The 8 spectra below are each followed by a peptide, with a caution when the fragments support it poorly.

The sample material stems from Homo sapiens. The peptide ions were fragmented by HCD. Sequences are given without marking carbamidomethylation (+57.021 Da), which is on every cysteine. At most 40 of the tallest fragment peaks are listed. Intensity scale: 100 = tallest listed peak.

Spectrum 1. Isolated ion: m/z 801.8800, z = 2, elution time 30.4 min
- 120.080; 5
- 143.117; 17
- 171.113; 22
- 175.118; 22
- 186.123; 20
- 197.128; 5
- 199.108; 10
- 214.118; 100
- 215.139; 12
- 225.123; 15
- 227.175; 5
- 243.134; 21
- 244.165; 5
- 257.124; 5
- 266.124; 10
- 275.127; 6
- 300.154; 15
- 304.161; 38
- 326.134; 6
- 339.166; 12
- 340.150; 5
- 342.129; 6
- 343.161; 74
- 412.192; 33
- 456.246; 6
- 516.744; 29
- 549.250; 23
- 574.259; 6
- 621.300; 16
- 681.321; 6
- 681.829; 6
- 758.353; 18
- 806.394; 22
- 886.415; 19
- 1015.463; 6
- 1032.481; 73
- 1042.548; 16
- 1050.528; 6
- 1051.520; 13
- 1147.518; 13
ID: (+43.01)-GLELDPEGSLHHQQ (confidence 0.99)
Modified residues: carbamylation on the N-terminus; Organism: Homo sapiens
Matched peaks: 186.123 is a(2), 214.118 is b(2), 215.139 is int LE-CO, 225.123 is int LE-H2O, 243.134 is int LE, 257.124 is y(2)-H2O, 266.124 is int HQ, 275.127 is int HH, 342.129 is int DPE, 343.161 is b(3), 412.192 is y(3), 456.246 is b(4), 516.744 is y(9)^2+, 549.250 is y(4), 574.259 is y(10)^2+, 621.300 is int PEGSLH, 806.394 is y(7), 1015.463 is y(9)-NH3, 1032.481 is y(9), 1147.518 is y(10)

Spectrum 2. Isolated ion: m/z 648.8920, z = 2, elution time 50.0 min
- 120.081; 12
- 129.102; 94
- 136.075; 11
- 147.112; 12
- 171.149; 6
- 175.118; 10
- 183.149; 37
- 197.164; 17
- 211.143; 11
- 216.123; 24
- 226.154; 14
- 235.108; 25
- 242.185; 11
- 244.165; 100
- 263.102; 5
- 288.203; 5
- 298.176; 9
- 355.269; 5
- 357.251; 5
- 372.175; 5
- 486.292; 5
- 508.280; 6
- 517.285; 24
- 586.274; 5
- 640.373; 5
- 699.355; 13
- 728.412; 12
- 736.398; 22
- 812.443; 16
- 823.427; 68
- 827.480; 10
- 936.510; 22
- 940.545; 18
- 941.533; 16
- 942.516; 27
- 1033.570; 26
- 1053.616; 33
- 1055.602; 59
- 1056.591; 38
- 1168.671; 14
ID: KILDVLEEIPK (confidence 0.99)
Modified residues: none; Organism: Homo sapiens
Matched peaks: 129.102 is y(1)-H2O, 147.112 is y(1), 226.154 is y(2)-H2O, 242.185 is b(2), 244.165 is y(2), 355.269 is b(3), 357.251 is y(3), 372.175 is int LEE, 486.292 is y(4), 640.373 is precursor-NH3^2+, 728.412 is y(6), 827.480 is y(7), 940.545 is b(8), 942.516 is y(8), 1053.616 is b(9), 1055.602 is y(9), 1168.671 is y(10)

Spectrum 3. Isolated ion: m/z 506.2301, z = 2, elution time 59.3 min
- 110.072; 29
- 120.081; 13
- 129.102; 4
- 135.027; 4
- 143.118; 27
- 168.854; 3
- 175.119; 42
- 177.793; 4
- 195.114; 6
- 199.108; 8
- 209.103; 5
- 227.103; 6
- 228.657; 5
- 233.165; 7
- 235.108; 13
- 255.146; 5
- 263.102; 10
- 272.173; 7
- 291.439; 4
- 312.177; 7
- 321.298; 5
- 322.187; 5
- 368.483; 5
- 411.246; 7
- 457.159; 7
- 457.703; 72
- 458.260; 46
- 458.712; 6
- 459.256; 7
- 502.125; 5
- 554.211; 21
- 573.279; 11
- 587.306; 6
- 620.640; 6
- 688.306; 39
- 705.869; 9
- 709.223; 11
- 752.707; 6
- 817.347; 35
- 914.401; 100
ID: PPEDDWPR (confidence 0.99)
Modified residues: none; Organism: Homo sapiens
Matched peaks: 175.119 is y(1), 195.114 is b(2), 199.108 is int PE-CO, 227.103 is int PE, 255.146 is y(2)-NH3, 272.173 is y(2), 457.159 is int PEDD, 457.703 is y(7)^2+, 554.211 is b(5), 573.279 is y(4), 688.306 is y(5), 817.347 is y(6), 914.401 is y(7)

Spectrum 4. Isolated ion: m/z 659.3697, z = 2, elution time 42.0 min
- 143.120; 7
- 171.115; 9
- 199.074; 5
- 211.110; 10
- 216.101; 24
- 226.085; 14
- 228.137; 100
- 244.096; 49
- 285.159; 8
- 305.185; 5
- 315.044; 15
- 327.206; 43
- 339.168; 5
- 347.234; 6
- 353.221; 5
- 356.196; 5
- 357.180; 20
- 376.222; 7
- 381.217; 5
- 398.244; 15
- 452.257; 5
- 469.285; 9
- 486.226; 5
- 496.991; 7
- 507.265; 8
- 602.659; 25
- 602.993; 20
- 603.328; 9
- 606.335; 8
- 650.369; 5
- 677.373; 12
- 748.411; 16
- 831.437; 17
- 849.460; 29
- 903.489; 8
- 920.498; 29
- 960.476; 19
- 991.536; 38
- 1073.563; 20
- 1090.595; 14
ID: LNVAATAAVMAASK (confidence 0.99)
Modified residues: none; Organism: Homo sapiens
Matched peaks: 143.120 is int VA-CO, 171.115 is int VA, 211.110 is b(2)-NH3, 228.137 is b(2), 285.159 is int NVA, 305.185 is y(3), 327.206 is b(3), 356.196 is int NVAA, 376.222 is y(4), 381.217 is b(4)-NH3, 398.244 is b(4), 452.257 is b(5)-NH3, 469.285 is b(5), 507.265 is y(5), 606.335 is y(6), 650.369 is precursor-H2O^2+, 677.373 is y(7), 748.411 is y(8), 849.460 is y(9), 920.498 is y(10), 991.536 is y(11), 1090.595 is y(12)

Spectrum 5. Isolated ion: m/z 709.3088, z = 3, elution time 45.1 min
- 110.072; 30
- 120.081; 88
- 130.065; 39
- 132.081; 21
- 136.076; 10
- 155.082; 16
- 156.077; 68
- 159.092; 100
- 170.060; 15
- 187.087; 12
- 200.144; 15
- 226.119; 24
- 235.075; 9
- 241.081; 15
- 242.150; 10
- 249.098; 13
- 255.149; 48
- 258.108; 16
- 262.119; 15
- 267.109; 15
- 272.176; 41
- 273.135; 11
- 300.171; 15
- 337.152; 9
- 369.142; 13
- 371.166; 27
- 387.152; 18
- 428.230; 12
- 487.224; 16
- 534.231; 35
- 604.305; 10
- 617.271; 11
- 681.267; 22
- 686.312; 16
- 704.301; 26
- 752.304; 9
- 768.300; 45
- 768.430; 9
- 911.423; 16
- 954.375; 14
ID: WLQEEPGAFNWSM(+15.99)YSQH (confidence 0.99)
Modified residues: oxidation on M13; Organism: Homo sapiens
Matched peaks: 110.072 is imm. H, 120.081 is imm. F, 136.076 is imm. Y, 155.082 is int PG, 156.077 is y(1), 159.092 is imm. W, 226.119 is int PGA, 235.075 is int SM(+15.99), 242.150 is int LQ, 258.108 is int QE, 262.119 is int FN, 267.109 is y(2)-NH3, 272.176 is a(2), 300.171 is b(2), 369.142 is int QEE-H2O, 371.166 is y(3), 387.152 is int QEE, 428.230 is b(3), 534.231 is y(4), 617.271 is y(5)-CH4SO, 681.267 is y(5), 686.312 is b(5), 704.301 is y(6)-CH4SO, 768.300 is y(6), 911.423 is b(8), 954.375 is y(7)

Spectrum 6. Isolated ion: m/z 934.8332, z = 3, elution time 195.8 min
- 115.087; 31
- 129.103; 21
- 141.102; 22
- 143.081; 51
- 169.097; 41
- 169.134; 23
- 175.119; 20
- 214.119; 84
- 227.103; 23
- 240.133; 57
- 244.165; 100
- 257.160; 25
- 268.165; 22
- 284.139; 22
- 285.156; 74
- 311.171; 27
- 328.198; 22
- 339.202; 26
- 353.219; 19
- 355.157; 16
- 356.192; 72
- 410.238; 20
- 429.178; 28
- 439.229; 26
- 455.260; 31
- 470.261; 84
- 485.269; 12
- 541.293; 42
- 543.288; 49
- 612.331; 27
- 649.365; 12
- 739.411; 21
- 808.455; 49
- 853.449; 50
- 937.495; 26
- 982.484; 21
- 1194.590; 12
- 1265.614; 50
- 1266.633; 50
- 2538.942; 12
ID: AAAAAVTPAAIAAATTTLAQEEPVAAPEPK (confidence 0.90)
Modified residues: none; Organism: Homo sapiens
Matched peaks: 115.087 is a(2), 129.103 is y(1)-H2O, 141.102 is int PA-CO, 143.081 is b(2), 169.097 is int PA, 214.119 is b(3), 227.103 is int EP, 240.133 is int PAA, 244.165 is y(2), 257.160 is a(4), 268.165 is int PVA, 285.156 is b(4), 328.198 is a(5), 339.202 is int PVAA, 353.219 is int PAAI, 356.192 is b(5), 455.260 is b(6), 470.261 is y(4), 541.293 is y(5), 612.331 is y(6), 808.455 is y(8), 937.495 is y(9), 1194.590 is y(11)

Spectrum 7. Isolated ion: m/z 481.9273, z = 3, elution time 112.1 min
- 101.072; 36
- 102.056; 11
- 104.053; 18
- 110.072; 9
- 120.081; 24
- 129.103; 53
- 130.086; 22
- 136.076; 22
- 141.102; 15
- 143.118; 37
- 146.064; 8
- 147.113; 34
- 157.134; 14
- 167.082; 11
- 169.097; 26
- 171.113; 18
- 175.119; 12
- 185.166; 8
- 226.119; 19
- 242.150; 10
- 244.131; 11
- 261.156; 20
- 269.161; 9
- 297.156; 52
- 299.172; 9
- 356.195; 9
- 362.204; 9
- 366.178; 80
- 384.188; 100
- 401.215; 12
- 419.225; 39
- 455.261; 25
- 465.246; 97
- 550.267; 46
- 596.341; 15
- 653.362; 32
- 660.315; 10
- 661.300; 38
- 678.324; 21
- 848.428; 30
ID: (+42.01)-GRNIIGLQMGTNK (confidence 0.90)
Modified residues: acetylation on the N-terminus; Organism: Homo sapiens
Matched peaks: 101.072 is imm. Q, 104.053 is imm. M, 129.103 is y(1)-H2O, 130.086 is y(1)-NH3, 147.113 is y(1), 244.131 is y(2)-NH3, 261.156 is y(2), 299.172 is int GLQ, 362.204 is y(3), 401.215 is y(4)-H2O, 419.225 is y(4), 550.267 is y(5), 660.315 is y(6)-H2O, 661.300 is y(6)-NH3, 678.324 is y(6), 848.428 is y(8)

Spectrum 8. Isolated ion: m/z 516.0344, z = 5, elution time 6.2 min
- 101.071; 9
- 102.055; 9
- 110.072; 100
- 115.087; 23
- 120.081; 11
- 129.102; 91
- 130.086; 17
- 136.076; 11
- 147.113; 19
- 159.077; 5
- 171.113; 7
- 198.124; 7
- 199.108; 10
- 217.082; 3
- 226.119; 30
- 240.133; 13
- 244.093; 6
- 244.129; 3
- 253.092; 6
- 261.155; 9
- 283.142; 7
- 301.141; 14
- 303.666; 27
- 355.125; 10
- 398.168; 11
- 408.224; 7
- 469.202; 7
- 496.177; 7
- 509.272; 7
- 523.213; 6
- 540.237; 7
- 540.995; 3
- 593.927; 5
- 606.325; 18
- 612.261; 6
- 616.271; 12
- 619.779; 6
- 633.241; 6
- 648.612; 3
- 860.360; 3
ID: PQGDAAQ(+0.98)KTDTSHHDQDHPTFNK (confidence 0.75); else PQGDAAQKTDTSHHDQ(+0.98)DHPTFNK (confidence 0.15); else PQGDAAQKTDTSHHDQDHPTFNK selected as M+1 (confidence 0.10)
Organism: Homo sapiens
Matched peaks, taking the likeliest candidate: 101.071 is imm. Q, 110.072 is imm. H, 120.081 is imm. F, 129.102 is y(1)-H2O, 130.086 is y(1)-NH3, 147.113 is y(1), 171.113 is int PT-CO, 198.124 is a(2), 199.108 is int PT, 217.082 is int TD, 226.119 is b(2), 244.093 is int DQ, 244.129 is y(2)-NH3, 253.092 is int HD, 261.155 is y(2), 283.142 is b(3), 303.666 is y(5)^2+, 398.168 is b(4), 408.224 is y(3), 469.202 is b(5), 496.177 is int HDQD, 509.272 is y(4), 523.213 is b(6)-NH3, 540.237 is b(6), 593.927 is y(15)^3+, 606.325 is y(5), 619.779 is y(10)^2+